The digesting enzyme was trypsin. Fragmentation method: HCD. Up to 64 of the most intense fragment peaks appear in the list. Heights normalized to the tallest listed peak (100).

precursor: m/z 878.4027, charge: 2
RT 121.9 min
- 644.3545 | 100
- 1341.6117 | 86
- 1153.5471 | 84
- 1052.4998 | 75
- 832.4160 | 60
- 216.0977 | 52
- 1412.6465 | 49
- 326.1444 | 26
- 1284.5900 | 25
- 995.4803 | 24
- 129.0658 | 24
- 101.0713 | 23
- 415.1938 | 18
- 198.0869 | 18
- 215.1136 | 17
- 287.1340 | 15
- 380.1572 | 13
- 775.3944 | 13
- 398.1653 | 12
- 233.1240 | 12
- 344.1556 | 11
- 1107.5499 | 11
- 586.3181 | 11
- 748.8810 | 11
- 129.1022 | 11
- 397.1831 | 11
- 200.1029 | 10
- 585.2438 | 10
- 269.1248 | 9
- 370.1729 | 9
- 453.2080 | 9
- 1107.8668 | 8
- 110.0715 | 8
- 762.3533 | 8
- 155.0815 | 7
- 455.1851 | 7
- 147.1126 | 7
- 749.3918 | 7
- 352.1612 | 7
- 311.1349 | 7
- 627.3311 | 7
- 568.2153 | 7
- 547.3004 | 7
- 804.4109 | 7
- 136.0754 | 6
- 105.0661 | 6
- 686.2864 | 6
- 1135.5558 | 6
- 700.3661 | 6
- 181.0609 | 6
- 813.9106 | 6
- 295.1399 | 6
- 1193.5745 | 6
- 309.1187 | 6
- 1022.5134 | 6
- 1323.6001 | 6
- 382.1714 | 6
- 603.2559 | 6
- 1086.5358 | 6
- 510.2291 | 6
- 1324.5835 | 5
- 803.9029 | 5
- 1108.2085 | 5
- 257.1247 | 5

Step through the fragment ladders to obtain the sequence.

The precursor at m/z 878.4027 with charge 2+ has a neutral mass of 1754.791 Da.

In the y series, reading runs from the C-terminus and begins at water plus a proton (19.018):
y(n) 547.3004: +528.2826 = a gap, left open
y(n) 644.3545: +97.0541 = P
y(n) 775.3944: +131.0399 = M
y(n) 832.4160: +57.0216 = G
y(n) 995.4803: +163.0643 = Y
y(n) 1052.4998: +57.0195 = G
y(n) 1153.5471: +101.0473 = T
y(n) 1284.5900: +131.0429 = M
y(n) 1341.6117: +57.0217 = G
y(n) 1412.6465: +71.0348 = A
Final y -> MH+: 343.15 = a gap, left open

b ladder from the N-terminus, baseline proton = 1.007:
b(n) 129.0658: +128.0585 = possibly Q, or A + G
b(n) 216.0977: +87.0319 = S
b(n) 344.1556: +128.0579 = Q
b(n) 415.1938: +71.0382 = A
b(n) 603.2559: +188.0621 = possibly G + M, or S + T

Together the steps give [128.0585 Da]SQAGMTGYGMP[528.2826 Da], with each open stretch written as its mass.

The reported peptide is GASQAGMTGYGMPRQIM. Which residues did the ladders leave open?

128.0585 = GA (calculated 128.059)
528.2826 = RQIM (calculated 528.284)
The whole peptide comes to 1754.790 Da, against 1754.791 measured.

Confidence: 99%
Fragment matches: 547.3004 is y4+; 644.3545 is y5+; 775.3944 is y6+; 832.4160 is y7+; 995.4803 is y8+; 1052.4998 is y9+; 1153.5471 is y10+; 1284.5900 is y11+; 1341.6117 is y12+; 1412.6465 is y13+; 129.0658 is b2+; 216.0977 is b3+; 344.1556 is b4+; 415.1938 is b5+; 603.2559 is b7+; 627.3311 is y5-NH3+; 1323.6001 is y12-H2O+; 1324.5835 is y12-NH3+; 198.0869 is b3-H2O+; 326.1444 is b4-H2O+; 397.1831 is b5-H2O+; 398.1653 is b5-NH3+; 455.1851 is b6-NH3+; 585.2438 is b7-H2O+; 686.2864 is b8-H2O+; 101.0713 is a2+; 200.1029 is internal QA; 257.1247 is internal QAG; 269.1248 is internal ASQ-H2O; 287.1340 is internal ASQ; 136.0754 is immonium Y